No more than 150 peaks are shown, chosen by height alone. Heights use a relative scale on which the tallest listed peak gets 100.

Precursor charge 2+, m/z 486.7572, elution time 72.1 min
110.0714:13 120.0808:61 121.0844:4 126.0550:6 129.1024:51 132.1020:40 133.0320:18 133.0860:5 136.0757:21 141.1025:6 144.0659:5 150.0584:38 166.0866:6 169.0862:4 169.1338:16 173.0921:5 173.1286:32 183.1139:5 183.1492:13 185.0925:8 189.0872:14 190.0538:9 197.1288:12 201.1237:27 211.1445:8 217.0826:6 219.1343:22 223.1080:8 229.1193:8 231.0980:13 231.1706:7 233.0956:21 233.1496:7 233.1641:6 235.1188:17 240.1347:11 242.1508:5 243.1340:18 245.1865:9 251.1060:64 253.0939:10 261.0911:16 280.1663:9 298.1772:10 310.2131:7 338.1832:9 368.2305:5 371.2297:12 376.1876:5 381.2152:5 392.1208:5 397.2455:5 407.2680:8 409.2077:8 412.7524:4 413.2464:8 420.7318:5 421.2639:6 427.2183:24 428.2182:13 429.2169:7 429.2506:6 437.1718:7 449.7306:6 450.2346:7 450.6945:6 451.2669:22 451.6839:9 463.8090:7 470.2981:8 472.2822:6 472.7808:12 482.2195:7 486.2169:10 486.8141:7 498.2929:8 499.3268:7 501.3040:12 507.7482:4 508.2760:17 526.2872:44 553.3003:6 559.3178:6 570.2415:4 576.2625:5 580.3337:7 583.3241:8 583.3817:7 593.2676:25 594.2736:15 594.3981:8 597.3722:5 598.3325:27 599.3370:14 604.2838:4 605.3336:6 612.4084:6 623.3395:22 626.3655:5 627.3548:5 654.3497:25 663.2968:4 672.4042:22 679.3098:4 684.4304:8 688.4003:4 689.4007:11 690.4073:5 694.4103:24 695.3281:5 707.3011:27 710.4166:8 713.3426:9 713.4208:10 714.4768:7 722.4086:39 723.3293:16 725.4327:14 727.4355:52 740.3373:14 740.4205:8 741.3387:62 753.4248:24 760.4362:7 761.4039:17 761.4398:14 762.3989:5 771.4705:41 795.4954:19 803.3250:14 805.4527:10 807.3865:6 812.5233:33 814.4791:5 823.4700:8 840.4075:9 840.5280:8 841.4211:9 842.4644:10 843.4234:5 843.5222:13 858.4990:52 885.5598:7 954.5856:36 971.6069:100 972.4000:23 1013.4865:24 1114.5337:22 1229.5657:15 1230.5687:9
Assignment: VPLSEPVTM
P(correct): 99%
Molecular formula: C43H73N9O14S | Explained intensity: 16% | Cleavages seen: 7 of 8 | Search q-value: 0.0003 | From protein: RNA helicase aquarius (AQR, O60306) | Location: 236-244 | Protein's organism: Homo sapiens | Order taken from the database: V1-P2
Labelled peaks:
150.06 y1
251.11 y2
663.30 y6
197.13 b2
310.21 b3
397.25 b4
526.29 b5
623.34 b6
722.41 b7
233.10 y2-H2O
429.22 y4-H2O
508.28 b5-H2O
605.33 b6-H2O
805.45 b8-H2O
169.13 a2
498.29 a5
694.41 a7

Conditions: The origin of the sample is Homo sapiens. Recorded for this sample: material: primary tumor tissue (large intestine); clinical group: colorectal adenocarcinoma; extract: HLA class I peptides (W6/32 immunoprecipitation). The peptides under study were measured in the absence of a protease digestion step. The mass spectrometer used for acquisition was Orbitrap Ascend.